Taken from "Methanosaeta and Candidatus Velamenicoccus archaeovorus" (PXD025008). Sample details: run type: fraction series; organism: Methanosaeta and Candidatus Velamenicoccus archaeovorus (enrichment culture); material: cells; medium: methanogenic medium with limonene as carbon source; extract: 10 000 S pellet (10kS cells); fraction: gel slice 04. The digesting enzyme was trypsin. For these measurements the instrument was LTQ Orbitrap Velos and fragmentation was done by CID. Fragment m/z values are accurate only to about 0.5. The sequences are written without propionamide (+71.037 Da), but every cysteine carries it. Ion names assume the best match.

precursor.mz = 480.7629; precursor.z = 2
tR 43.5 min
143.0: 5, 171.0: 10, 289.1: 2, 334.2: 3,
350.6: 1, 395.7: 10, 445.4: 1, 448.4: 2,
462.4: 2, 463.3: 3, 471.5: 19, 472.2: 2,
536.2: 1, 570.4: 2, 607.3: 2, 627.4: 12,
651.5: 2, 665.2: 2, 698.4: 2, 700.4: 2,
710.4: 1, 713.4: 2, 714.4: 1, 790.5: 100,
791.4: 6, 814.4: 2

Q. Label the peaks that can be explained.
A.
| m/z | ion |
|---|---|
| 790.5 | y6 |
| 471.5 | p-H2O 2+ |
| 627.4 | y5 |
| 171.0 | b2 |
| 395.7 | y6 2+ |
| 791.4 | y6 iso1 |
| 143.0 | a2 |
| 334.2 | b3 |
| 814.4 | b7 |

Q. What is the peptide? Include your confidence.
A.
* AVYGFIYK | 99%

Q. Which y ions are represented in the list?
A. y5 and y6.